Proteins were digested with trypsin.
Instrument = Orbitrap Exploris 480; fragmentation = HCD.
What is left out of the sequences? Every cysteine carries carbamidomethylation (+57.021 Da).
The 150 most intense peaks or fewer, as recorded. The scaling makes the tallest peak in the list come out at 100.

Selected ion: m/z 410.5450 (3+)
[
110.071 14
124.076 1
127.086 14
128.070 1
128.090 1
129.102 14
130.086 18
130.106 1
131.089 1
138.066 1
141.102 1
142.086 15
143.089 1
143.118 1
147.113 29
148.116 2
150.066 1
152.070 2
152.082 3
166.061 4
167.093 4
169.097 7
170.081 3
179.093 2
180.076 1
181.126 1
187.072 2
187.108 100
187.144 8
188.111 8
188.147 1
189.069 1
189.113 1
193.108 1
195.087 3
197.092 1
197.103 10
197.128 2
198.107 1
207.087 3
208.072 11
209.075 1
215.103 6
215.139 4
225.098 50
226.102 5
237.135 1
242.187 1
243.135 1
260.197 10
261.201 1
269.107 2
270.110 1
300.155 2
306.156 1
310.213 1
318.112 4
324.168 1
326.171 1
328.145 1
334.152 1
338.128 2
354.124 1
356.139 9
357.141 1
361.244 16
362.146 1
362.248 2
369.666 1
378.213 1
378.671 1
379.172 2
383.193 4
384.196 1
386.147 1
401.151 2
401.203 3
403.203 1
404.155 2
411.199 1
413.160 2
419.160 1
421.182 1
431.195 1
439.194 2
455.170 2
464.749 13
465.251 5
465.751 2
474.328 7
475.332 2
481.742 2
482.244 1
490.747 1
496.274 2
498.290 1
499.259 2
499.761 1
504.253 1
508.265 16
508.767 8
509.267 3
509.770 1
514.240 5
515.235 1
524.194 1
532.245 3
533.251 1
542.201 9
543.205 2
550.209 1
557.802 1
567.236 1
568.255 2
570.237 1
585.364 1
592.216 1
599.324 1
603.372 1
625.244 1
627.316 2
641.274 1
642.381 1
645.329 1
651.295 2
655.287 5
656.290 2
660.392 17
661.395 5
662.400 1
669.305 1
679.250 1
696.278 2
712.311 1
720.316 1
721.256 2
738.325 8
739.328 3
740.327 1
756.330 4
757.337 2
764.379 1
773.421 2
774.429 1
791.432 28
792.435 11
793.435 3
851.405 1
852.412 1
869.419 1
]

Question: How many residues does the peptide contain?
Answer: The peptide has 11 residues.

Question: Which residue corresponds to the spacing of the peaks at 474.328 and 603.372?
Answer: Difference 129.044, in line with glutamate (E) (residue mass 129.043).

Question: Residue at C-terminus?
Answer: Lysine, i.e. K.

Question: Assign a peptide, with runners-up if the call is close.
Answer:
1. DVSHMGEITIK: 99%

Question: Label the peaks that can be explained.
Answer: 147.113 y1, 260.197 y2, 361.244 y3, 181.126 y3 2+, 474.328 y4, 603.372 y5, 660.392 y6, 791.432 y7, 464.749 y8 2+, 508.265 y9 2+, 557.802 y10 2+, 215.103 b2, 439.194 b4, 570.237 b5, 129.102 y1-H2O, 130.086 y1-NH3, 242.187 y2-H2O, 585.364 y5-H2O, 642.381 y6-H2O, 773.421 y7-H2O, 499.259 y9-H2O 2+, 197.092 b2-H2O, 421.182 b4-H2O, 187.108 a2, 411.199 a4, 187.072 internal GE, 187.144 internal IT-CO, 189.069 internal MG, 197.103 internal SH-CO, 197.128 internal IT-H2O, 207.087 internal SH-H2O, 215.139 internal IT, 225.098 internal SH, 243.135 internal EI, 269.107 internal HM, 300.155 internal GEI, 306.156 internal VSH-H2O, 318.112 internal MGE, 324.168 internal VSH, 338.128 internal SHM-H2O, 356.139 internal SHM, 401.203 internal GEIT, 413.160 internal SHMG, 431.195 internal MGEI, 455.170 internal HMGE, 110.071 immonium H, 130.106 y1-H2O M+1, 131.089 y1-NH3 M+1, 148.116 y1 M+1, 188.111 a2 M+1, 188.147 internal IT-CO M+1, 189.113 a2 M+2, 198.107 internal SH-CO M+1, 226.102 internal SH M+1, 261.201 y2 M+1, 270.110 internal HM M+1, 357.141 internal SHM M+1, 362.248 y3 M+1, 465.251 y8 2+ M+1, 465.751 y8 2+ M+2, 475.332 y4 M+1, 499.761 y9-H2O 2+ M+1, 508.767 y9 2+ M+1, 509.267 y9 2+ M+2, 509.770 y9 2+ M+3, 661.395 y6 M+1, 662.400 y6 M+2, 774.429 y7-H2O M+1, 792.435 y7 M+1, 793.435 y7 M+2

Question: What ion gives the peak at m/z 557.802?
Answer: m/z 557.802 = y10 2+; the last 10 residues (VSHMGEITIK), charge 2+.

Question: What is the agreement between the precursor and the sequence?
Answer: The theoretical m/z is 410.5447, which gives an error of +0.8 ppm.

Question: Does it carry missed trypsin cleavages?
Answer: Zero missed sites.

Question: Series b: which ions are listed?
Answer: b2, b4 and b5.